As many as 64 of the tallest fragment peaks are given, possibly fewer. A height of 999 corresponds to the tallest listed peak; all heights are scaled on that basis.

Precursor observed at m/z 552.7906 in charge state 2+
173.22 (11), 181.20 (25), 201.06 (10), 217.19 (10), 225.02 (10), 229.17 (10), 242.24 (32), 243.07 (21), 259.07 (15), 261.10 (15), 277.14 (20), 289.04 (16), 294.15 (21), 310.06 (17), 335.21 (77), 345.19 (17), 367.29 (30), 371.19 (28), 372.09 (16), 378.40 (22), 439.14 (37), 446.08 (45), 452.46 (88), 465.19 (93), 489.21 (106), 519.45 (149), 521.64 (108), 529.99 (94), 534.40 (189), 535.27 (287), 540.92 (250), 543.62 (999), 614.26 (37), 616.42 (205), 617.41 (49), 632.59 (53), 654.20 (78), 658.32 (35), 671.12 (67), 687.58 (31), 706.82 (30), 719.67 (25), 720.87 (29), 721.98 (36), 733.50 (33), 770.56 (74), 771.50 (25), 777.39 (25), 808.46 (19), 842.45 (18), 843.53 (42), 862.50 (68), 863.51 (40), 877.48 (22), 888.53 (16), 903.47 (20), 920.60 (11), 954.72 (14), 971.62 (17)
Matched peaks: {"543.62": "precursor-H2O²⁺", "616.42": "y6", "519.45": "y5", "489.21": "b6", "452.46": "y9²⁺", "335.21": "y3", "617.41": "y6 M+1", "687.58": "y7", "181.20": "y1"}
Candidate: SGGDTAPALPGR[Label:13C(6)] - more likely than not, 70%

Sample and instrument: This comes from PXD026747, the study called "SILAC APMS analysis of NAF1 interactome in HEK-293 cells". Species sampled: Homo sapiens. Affinity purification of GFP-tagged H/ACA RNP proteins (NAF1, NHP2, GAR1) from inducible HEK293 cells with SILAC labelling against control cells without the tagged protein. The aim is to map the interactome and the assembly intermediates of box H/ACA RNPs. Experimental condition: strain: Flp-In T-REx 293; material: cells; time: 3 h induction. The digestion used trypsin. The experiment used LTQ Orbitrap Elite as its mass spectrometer. MS2 resolution: low (0.5 m/z tolerance).